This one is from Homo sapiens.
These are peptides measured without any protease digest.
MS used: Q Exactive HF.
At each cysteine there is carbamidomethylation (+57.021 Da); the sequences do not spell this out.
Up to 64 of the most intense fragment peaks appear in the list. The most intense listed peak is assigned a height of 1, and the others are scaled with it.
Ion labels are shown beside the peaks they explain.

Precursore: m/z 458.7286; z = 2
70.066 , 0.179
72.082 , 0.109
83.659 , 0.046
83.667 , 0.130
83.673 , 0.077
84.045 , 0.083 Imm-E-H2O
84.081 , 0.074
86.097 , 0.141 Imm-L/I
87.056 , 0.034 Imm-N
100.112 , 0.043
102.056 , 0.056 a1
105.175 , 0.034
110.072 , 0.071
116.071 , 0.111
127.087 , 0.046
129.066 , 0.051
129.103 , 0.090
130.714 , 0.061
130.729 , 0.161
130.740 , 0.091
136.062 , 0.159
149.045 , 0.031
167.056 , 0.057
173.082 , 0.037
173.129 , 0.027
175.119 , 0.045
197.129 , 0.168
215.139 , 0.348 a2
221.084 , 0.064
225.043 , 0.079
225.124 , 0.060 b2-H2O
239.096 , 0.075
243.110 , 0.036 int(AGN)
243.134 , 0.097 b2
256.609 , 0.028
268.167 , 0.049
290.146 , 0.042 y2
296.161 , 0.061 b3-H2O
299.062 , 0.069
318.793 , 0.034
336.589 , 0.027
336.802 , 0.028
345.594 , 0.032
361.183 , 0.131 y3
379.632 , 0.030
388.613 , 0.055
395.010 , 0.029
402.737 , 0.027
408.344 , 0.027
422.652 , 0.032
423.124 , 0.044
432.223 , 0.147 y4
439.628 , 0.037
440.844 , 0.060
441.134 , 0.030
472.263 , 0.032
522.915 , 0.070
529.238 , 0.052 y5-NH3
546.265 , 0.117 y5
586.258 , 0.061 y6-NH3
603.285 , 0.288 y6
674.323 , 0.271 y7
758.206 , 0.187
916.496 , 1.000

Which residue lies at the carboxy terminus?
D, that is, aspartate.

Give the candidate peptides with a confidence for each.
{"ELAGNAARD": "confident, 99%"}